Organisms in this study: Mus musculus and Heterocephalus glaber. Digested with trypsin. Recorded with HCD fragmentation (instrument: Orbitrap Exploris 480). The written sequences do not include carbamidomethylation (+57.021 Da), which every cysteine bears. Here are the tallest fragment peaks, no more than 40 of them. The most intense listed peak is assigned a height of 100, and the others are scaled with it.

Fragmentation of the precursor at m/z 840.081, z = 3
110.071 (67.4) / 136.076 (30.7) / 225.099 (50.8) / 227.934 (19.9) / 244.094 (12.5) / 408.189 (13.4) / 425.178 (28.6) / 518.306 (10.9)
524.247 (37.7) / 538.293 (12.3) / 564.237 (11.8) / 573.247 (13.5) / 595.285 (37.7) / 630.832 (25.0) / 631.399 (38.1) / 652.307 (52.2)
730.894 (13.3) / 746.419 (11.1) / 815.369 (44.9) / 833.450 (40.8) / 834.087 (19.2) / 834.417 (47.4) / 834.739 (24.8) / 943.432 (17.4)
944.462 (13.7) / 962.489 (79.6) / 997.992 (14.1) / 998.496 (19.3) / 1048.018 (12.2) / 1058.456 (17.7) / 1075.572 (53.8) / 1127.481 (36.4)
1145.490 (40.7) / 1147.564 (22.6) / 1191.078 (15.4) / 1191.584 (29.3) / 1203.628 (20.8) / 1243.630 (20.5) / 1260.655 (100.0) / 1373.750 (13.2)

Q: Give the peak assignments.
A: y4 518.306, y6 746.419, y7 833.450, y8 962.489, y9 1075.572, y9++ 538.293, y10 1203.628, y11 1260.655, y11++ 630.832, y12 1373.750, y13++ 730.894, y18++ 997.992, y21++ 1147.564, y22++ 1191.078, b2 225.099, b4 425.178, b5 524.247, b6 595.285, b7 652.307, b8 815.369, b8++ 408.189, b9 943.432, b10 1058.456, b11 1145.490, b11++ 573.247, y11-NH3 1243.630, b11-H2O 1127.481, b11-H2O++ 564.237, int QD 244.094, H immonium 110.071, Y immonium 136.076, y18++ iso1 998.496, y22++ iso1 1191.584

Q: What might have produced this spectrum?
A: HSAEVAGYQDSIGQLESDLRNTK, 0.99